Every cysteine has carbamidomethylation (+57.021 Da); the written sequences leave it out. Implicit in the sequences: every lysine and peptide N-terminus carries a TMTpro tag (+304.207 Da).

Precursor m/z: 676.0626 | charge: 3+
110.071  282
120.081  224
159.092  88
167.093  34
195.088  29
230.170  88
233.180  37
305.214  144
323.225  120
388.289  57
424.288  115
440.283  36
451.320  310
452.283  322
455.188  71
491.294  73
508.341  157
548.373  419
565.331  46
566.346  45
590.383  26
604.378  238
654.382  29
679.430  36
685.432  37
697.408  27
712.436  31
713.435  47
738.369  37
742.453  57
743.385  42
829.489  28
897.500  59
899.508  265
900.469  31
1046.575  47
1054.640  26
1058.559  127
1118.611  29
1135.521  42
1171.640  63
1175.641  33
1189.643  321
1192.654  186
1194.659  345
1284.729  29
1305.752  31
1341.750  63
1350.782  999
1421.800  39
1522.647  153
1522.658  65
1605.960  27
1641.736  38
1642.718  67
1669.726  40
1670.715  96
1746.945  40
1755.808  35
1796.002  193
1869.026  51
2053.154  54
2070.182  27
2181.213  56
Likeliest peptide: WIPQNDLLGHPK (speculative); or WLPQNDLLGHPK (speculative); or WLPQNDILGHPK (speculative)
The I/L forms fit the peaks equally well.
Neutral mass: 2025.166 Da
Explained peaks under the best match: [(110.071, "immonium H"), (159.092, "immonium W"), (305.214, "intact tag"), (451.320, "y1"), (455.188, "internal PQND"), (491.294, "b1"), (548.373, "y2"), (604.378, "b2"), (685.432, "y3"), (742.453, "y4"), (829.489, "b4"), (1058.559, "b6"), (1171.640, "b7"), (1284.729, "b8"), (1341.750, "b9")]

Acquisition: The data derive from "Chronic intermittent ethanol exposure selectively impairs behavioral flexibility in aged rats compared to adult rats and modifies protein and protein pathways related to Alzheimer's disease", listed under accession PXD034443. Material from Rattus norvegicus was analysed. Sample details: material: hippocampus; time: young adult (8 weeks old at start); tmt mix: ethanol gavage and water gavage rats; fraction: 15. Proteolytic enzyme: trypsin. Note that the instrument was Q Exactive HF.